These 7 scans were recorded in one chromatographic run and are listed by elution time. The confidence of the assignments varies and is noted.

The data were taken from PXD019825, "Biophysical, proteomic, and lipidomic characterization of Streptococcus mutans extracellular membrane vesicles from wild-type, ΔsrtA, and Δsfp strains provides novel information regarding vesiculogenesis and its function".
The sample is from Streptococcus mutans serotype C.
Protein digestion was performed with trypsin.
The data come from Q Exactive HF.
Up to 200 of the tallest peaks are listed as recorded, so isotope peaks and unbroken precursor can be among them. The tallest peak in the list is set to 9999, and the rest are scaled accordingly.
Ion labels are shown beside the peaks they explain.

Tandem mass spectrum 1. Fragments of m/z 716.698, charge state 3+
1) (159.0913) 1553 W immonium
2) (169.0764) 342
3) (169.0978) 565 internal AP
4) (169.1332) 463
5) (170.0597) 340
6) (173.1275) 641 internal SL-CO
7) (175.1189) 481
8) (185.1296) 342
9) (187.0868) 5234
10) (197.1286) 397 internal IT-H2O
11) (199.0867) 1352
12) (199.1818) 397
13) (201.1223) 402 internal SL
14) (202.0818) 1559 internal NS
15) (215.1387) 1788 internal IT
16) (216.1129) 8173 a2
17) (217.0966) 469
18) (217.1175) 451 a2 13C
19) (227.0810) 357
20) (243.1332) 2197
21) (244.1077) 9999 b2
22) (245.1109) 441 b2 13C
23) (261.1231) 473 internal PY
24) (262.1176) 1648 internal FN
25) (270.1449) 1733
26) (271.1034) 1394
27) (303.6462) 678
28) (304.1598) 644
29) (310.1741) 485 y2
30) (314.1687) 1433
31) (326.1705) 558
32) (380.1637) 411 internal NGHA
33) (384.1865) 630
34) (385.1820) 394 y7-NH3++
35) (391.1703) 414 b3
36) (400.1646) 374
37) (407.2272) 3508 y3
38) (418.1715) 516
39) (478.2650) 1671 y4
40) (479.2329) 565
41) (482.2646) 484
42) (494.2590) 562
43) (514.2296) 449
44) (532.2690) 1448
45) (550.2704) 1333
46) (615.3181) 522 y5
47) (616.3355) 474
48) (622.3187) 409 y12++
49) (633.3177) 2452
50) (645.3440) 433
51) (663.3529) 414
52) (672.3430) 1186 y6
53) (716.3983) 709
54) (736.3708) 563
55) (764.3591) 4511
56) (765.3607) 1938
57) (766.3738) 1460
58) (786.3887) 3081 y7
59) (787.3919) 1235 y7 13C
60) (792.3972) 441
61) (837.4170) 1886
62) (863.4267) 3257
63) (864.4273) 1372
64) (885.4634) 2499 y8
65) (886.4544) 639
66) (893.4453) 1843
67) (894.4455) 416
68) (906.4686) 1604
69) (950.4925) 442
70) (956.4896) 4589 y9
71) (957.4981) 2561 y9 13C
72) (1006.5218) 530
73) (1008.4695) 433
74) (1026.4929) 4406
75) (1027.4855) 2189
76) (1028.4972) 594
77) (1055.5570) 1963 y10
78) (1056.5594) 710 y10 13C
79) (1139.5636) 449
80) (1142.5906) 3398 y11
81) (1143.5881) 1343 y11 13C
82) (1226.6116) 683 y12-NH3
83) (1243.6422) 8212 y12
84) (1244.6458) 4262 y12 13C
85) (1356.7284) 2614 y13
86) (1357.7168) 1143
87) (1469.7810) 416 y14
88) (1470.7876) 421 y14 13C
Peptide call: GWFNSSLITSVAVNGHAPYK (98%)

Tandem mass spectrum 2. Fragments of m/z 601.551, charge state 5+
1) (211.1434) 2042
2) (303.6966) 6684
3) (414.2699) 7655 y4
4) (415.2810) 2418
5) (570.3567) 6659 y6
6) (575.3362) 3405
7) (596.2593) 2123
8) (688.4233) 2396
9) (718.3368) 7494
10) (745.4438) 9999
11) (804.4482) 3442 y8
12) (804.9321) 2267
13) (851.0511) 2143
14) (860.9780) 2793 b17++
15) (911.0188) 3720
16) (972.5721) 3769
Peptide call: VDKHSTGGVGDKVTLILVPLVASFGVPVAK (60%)

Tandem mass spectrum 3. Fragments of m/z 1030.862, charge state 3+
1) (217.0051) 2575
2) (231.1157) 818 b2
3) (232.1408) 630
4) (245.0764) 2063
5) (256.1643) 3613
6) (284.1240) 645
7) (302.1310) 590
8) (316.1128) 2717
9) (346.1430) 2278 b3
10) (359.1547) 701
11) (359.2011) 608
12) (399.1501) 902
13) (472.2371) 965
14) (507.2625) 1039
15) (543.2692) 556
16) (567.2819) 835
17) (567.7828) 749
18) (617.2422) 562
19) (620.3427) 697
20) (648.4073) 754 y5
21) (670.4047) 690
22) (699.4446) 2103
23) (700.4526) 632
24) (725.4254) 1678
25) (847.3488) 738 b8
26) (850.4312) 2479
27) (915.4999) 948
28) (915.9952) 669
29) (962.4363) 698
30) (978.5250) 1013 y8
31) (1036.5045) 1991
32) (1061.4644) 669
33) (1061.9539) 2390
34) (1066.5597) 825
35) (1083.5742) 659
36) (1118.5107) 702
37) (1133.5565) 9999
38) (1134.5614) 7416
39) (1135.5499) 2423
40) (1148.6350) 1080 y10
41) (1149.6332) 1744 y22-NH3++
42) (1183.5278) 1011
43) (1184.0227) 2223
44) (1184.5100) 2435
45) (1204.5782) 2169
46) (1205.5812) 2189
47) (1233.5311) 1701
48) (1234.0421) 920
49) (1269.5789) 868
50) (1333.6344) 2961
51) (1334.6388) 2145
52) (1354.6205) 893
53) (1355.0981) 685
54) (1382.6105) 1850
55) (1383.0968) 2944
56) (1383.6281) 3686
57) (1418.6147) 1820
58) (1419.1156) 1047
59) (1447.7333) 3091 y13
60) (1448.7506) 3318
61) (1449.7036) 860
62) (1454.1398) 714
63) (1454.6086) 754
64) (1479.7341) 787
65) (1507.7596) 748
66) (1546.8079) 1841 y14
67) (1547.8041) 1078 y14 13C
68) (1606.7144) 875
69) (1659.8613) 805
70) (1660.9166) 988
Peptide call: MVDEATEALGSVDILVNNAGITNDKLM[Oxidation]LK (90%)

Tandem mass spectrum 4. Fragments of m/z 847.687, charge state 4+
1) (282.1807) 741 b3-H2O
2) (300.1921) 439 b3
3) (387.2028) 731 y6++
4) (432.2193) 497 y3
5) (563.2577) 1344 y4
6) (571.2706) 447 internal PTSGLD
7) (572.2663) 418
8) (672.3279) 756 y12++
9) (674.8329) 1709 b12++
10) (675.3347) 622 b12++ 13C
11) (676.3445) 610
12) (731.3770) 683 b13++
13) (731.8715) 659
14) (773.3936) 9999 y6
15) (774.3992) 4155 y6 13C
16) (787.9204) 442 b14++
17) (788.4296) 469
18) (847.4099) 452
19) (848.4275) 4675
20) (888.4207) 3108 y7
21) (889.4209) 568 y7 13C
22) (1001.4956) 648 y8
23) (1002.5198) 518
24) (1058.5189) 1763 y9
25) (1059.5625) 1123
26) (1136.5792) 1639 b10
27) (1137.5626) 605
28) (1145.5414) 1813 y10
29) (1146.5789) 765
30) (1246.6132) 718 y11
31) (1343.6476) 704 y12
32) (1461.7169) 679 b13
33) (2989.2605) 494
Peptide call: VSIVC[Carbamidomethyl]ALQHQPDLIILDEPTSGLDPLMQER (90%)

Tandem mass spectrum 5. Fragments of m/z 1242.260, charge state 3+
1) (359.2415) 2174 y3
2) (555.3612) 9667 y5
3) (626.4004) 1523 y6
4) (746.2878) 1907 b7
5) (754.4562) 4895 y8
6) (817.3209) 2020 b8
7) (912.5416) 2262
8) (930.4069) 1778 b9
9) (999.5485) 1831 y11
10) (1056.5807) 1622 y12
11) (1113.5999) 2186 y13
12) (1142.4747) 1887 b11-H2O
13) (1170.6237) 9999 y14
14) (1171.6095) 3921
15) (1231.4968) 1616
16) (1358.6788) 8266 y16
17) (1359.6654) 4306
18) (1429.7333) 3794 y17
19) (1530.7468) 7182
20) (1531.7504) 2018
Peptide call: AAEESEEALTEALTGADM[Oxidation]VFITAGMGGGSGTGAAPVIAR (90%)

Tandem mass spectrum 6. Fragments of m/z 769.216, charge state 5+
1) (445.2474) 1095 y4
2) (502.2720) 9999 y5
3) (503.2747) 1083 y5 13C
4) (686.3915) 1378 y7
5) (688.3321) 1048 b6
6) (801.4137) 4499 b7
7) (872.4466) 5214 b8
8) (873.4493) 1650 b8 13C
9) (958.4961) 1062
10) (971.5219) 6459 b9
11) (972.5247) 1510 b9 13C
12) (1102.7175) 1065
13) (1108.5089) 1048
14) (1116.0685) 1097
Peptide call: KAMLEDIAVLTGGTVITEDLGLELKDTTIDALGQAAR (60%)

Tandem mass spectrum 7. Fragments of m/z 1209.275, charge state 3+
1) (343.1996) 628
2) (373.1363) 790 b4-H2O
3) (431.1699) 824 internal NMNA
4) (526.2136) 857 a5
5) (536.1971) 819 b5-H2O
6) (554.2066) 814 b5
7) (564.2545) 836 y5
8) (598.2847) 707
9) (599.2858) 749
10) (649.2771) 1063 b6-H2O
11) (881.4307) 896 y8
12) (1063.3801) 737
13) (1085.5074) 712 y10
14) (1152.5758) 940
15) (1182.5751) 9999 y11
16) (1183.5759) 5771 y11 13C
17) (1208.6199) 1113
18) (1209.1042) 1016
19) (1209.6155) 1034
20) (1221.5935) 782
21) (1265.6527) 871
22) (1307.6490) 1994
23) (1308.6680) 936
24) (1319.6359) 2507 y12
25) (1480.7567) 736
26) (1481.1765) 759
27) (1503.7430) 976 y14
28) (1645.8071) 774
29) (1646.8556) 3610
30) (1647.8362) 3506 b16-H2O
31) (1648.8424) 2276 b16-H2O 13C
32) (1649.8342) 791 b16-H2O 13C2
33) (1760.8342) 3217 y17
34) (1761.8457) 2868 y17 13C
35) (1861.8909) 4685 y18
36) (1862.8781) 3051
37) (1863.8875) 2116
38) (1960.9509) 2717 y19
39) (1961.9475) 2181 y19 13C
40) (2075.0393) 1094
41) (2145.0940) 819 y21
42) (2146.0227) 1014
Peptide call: STDSYLNMNAILSAAIVTGAEAIHPGFGFLSENSK (90%)